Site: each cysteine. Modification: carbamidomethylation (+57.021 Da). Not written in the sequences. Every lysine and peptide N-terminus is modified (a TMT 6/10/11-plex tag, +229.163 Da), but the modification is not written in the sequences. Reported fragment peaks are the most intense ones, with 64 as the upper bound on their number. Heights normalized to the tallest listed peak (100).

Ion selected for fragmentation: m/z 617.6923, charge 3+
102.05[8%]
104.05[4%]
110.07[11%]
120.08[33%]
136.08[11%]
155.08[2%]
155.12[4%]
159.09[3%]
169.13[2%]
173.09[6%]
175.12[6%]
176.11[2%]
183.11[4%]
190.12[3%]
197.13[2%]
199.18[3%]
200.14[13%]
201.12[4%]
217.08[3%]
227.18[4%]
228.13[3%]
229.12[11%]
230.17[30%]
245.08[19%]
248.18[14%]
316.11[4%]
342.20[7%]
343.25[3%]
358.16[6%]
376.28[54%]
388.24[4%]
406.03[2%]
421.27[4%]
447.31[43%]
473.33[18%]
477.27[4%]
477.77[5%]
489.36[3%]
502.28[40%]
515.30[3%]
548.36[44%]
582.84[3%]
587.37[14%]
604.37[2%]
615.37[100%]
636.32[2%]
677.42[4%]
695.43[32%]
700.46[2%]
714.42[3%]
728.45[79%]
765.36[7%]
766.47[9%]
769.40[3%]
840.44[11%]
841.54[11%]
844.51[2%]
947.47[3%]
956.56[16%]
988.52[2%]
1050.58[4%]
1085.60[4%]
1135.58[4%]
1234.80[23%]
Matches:
1) SANILLDEAFTAK: 0.99
Modified residues: only the fixed ones; Theoretical neutral mass: 1850.0555 Da; Precursor error: -0.2 ppm; Protein: Interleukin-1 receptor-associated kinase 4 (IRAK4, Q9NWZ3); Protein positions: 314-326; Observed mass: 1850.055 Da; Residues whose order the peaks leave open: S1-A2
Assigned peaks: E immonium 102.05; F immonium 120.08; internal TA-H2O 155.08; internal TA 173.09; internal IL-CO 199.18; internal NI-CO 200.14; internal LD-CO 201.12; internal DE-CO 217.08; internal IL 227.18; internal NI 228.13; internal LD 229.12; cleaved tag 230.17; internal DE 245.08; internal DEA 316.11; internal LLD 342.20; internal LDE 358.16; y1+ 376.28; b2+ 388.24; y2+ 447.31; b3+ 502.28; y3+ 548.36; a4+ 587.37; b4+ 615.37; y4-H2O+ 677.42; y4+ 695.43; a5+ 700.46; b5+ 728.45; y5+ 766.47; b6+ 841.54; b7+ 956.56; b8+ 1085.60

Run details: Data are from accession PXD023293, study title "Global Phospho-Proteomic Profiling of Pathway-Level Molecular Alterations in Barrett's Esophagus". Species: Homo sapiens. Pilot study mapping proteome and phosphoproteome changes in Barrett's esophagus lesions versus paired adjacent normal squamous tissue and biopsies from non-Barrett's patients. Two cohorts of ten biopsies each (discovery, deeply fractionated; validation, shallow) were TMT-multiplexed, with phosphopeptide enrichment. Recorded for this sample: material: esophageal biopsy; multiplexed: Barrett's esophagus, paired adjacent normal and non-Barrett's control biopsies. Protease: trypsin. Instrument = Q Exactive HF-X. Charge deconvolution was applied to those fragments whose charge was readable.